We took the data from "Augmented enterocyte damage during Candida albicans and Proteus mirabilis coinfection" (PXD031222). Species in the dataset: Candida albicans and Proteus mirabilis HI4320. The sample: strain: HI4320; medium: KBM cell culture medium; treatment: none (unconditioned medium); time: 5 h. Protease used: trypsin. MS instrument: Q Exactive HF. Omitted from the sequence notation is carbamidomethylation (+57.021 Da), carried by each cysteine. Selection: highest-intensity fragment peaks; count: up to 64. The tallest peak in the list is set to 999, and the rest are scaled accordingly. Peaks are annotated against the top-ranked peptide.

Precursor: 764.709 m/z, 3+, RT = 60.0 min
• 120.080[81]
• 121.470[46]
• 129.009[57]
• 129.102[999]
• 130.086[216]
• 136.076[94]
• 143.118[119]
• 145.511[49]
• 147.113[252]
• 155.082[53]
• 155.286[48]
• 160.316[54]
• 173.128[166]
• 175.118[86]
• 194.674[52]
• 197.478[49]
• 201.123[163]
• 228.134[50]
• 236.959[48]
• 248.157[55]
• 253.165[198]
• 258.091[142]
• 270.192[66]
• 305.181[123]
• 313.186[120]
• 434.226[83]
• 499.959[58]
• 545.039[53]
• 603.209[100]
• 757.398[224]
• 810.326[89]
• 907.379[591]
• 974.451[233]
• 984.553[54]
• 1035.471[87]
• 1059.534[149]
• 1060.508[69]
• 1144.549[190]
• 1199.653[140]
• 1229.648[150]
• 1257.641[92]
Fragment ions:
  147.113 y1+
  248.157 y2+
  305.181 y3+
  434.226 y4+
  810.326 y7+
  907.379 y8+
  1035.471 y9+
  270.192 b2+
  757.398 b6+
  974.451 b8+
  1144.549 b10+
  1257.641 b11+
  129.102 y1-H2O+
  130.086 y1-NH3+
  253.165 b2-NH3+
  1229.648 a11+
  228.134 internal GIG
  258.091 internal PC
  603.209 internal PCSEE
  120.080 F immonium
Call: IRFPQDCGIGIKPCSEEGTK (secure, 99%)
Mods: only the fixed ones
Molecular formula: C97H158N28O32S2
Explained intensity: 70%
Bonds covered: 11 of 19
Protein: Isocitrate dehydrogenase [NADP] (icd, B4EVG5)
Species: Proteus mirabilis